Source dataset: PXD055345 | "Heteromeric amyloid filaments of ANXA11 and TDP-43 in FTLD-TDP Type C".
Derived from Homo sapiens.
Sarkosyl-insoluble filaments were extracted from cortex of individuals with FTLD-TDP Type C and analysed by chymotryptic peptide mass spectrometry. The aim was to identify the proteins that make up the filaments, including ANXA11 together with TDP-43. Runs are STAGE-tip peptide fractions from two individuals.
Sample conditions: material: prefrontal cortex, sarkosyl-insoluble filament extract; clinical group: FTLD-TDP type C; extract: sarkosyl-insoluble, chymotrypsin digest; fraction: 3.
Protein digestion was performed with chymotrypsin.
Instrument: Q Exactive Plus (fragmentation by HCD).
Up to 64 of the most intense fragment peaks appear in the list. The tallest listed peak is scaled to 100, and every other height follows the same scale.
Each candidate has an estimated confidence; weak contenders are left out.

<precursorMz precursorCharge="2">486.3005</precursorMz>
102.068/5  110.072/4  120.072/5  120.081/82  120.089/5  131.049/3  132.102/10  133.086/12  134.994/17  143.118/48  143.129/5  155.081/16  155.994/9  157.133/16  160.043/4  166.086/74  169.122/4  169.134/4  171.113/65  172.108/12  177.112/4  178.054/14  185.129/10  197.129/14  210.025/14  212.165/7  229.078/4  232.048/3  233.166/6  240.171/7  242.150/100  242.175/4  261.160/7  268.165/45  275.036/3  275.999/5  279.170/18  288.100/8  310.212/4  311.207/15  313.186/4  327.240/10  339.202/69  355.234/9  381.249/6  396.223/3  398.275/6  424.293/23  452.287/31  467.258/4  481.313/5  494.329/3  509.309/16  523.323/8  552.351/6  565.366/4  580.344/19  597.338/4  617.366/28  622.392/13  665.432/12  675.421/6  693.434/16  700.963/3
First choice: GLALPGLALF
P(correct): 99%
Modifications: none
Molecular formula: C48H78N10O11
Intensity explained: 72%
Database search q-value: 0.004
Protein: Antigen peptide transporter 1 (TAP1, Q03518)
Protein positions: 104-113
Precursor neutral mass: 970.586 Da
Annotation: Imm-F = 120.08, a2 = 143.12, int PG = 155.08, int LA-CO = 157.13, y1 = 166.09, b2 = 171.11, int LA = 185.13, b3 = 242.15, y2-H2O = 261.16, int LPG = 268.17, y2 = 279.17, a4 = 327.24, int ALPG = 339.20, b4 = 355.23, int LPGL = 381.25, a5 = 424.29, b5 = 452.29, a6 = 481.31, b6 = 509.31, y6 = 617.37, b7 = 622.39, a8 = 665.43, b8-H2O = 675.42, b8 = 693.43